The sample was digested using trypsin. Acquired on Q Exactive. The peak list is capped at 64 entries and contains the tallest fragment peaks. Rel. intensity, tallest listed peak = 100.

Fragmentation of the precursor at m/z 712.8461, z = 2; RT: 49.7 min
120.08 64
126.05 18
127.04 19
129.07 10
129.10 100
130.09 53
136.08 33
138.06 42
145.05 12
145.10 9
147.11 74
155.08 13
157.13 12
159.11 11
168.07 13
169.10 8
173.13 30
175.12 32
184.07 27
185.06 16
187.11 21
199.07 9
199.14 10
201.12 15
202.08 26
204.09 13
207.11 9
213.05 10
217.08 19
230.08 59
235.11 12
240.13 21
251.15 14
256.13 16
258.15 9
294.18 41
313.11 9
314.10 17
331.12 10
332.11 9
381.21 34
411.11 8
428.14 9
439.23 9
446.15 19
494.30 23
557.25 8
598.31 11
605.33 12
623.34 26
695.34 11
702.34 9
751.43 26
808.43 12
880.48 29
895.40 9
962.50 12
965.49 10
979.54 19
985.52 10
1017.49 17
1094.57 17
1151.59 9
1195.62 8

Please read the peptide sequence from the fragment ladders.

Given a precursor m/z of 712.8461 and a charge of 2+, the neutral mass equals 1423.678 Da.

y fragments, read from the C-terminus, starting with one water and one proton (19.018):
y1 147.11: +128.09 = K
y2 294.18: +147.07 = F
y3 381.21: +87.03 = S
y4 494.30: +113.09 = L/I
y5 623.34: +129.04 = E
y6 751.43: +128.09 = K
y7 880.48: +129.05 = E
y8 979.54: +99.06 = V
y9 1094.57: +115.03 = D
y10 1195.62: +101.05 = T
Step from the final y ion to the whole peptide (MH+): 229.06 = a gap consistent with D + N

b ladder (N-terminus first), start = proton (1.007):
b2 230.08: +229.07 = a gap consistent with D + N
b3 331.12: +101.04 = T
b4 446.15: +115.03 = D

That gives (229.07 Da)TDVEKELSFK; these steps do not settle the rest. Any L could be I.

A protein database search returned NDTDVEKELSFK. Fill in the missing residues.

229.07: ND, 229.070 by calculation
Calculated mass 1423.683 Da; observed 1423.678 Da.

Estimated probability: 99%
Fragment assignments:
147.11 y1
294.18 y2
381.21 y3
494.30 y4
623.34 y5
751.43 y6
880.48 y7
979.54 y8
1094.57 y9
1195.62 y10
598.31 y10^2
230.08 b2
331.12 b3
446.15 b4
129.10 y1-H2O
130.09 y1-NH3
605.33 y5-H2O
213.05 b2-NH3
313.11 b3-H2O
314.10 b3-NH3
428.14 b4-H2O
557.25 b10-H2O^2
202.08 a2
173.13 int. LS-CO
199.07 int. DT-H2O
201.12 int. LS
207.11 int. SF-CO
217.08 int. DT
235.11 int. SF
240.13 int. EK-H2O
258.15 int. EK
332.11 int. DTD
120.08 imm. F